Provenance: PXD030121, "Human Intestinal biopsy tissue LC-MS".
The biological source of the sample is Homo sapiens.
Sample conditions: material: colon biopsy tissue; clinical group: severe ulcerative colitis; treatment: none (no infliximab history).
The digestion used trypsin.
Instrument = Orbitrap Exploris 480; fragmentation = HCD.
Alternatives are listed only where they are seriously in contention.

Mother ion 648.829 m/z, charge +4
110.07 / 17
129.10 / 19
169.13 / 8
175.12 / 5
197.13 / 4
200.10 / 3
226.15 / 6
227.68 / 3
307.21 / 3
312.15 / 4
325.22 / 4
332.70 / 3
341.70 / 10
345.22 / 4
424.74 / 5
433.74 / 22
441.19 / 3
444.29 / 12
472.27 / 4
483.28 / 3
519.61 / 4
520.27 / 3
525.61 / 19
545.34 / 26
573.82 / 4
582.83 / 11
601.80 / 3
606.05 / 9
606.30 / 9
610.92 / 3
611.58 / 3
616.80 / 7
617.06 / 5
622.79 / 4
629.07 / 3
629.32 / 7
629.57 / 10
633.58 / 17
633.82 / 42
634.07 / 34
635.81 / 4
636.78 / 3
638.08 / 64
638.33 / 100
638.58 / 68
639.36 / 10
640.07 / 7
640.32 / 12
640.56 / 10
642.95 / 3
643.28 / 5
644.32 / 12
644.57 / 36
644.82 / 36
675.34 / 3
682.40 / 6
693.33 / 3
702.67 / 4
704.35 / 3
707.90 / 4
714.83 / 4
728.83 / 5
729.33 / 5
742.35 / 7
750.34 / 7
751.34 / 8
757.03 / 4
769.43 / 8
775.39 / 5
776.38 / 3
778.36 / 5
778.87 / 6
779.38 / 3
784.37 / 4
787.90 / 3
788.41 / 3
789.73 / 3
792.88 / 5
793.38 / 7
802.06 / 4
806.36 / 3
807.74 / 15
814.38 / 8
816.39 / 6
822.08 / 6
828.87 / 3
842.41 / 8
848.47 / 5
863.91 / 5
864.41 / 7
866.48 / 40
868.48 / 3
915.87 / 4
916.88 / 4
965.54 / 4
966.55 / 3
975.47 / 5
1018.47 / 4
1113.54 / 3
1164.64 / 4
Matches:
* KPVDEYK(carb)DC(cam)HLAQVPSHTVVAR [80%]
* anything else [20%]
Precursor neutral mass: 2591.287 Da
What each peak is: 175.12 y1, 345.22 y3, 444.29 y4, 545.34 y5, 682.40 y6, 341.70 y6^2+, 769.43 y7, 866.48 y8, 433.74 y8^2+, 965.54 y9, 483.28 y9^2+, 1164.64 y11, 582.83 y11^2+, 639.36 y12^2+, 707.90 y13^2+, 472.27 y13^3+, 525.61 y14^3+, 675.34 y17^3+, 789.73 y20^3+, 822.08 y21^3+, 616.80 y21^4+, 226.15 b2, 325.22 b3, 1018.47 b8, 714.83 b11^2+, 750.34 b12^2+, 814.38 b13^2+, 863.91 b14^2+, 332.70 y6-H2O^2+, 848.47 y8-H2O, 424.74 y8-H2O^2+, 573.82 y11-H2O^2+, 307.21 b3-H2O, 644.32 precursor-H2O^4+, 644.57 precursor-NH3^4+, 312.15 internal PVD, 110.07 Imm-H, 617.06 y21^4+ isotope, 644.82 precursor-NH3^4+ isotope, 864.41 b14^2+ isotope